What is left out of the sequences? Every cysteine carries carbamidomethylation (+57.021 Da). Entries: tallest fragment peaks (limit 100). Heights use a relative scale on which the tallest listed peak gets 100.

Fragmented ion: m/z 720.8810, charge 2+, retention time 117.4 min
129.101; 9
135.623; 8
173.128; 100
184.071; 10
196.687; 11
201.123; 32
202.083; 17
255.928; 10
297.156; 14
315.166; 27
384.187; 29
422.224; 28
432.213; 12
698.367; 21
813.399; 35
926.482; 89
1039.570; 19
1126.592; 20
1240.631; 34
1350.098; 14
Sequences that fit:
1. SINSILDYISTSK, 0.99
Mods: none | Molecular formula: C63H105N15O23 | Calculated mass: 1439.7508 Da | Explained intensity: 90% | Backbone bonds with an ion: 7 of 12 | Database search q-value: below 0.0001 | Protein: COP9 signalosome complex subunit 2 (COPS2, P61201) | Observed mass: 1439.747 Da | Residues the ladder does not order: S1-I2, Y8-I9, S10-K13
Annotation:
422.22: y4
698.37: y6
813.40: y7
926.48: y8
1039.57: y9
1126.59: y10
1240.63: y11
201.12: b2
315.17: b3
129.10: y1-H2O
297.16: b3-H2O
384.19: b4-H2O
173.13: a2
184.07: NS-H2O internal
202.08: NS internal

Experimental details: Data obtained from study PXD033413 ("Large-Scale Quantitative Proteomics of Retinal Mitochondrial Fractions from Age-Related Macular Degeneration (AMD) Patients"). Sample: Homo sapiens. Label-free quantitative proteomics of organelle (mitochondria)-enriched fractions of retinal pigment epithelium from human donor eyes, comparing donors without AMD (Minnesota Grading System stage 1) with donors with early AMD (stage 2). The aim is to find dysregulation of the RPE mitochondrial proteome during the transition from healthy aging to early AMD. Conditions of this sample: material: retinal pigment epithelium, organelle-enriched fraction; clinical group: no AMD (Minnesota Grading System stage 1). Proteolysis: trypsin. Instrument used: Orbitrap Fusion Lumos.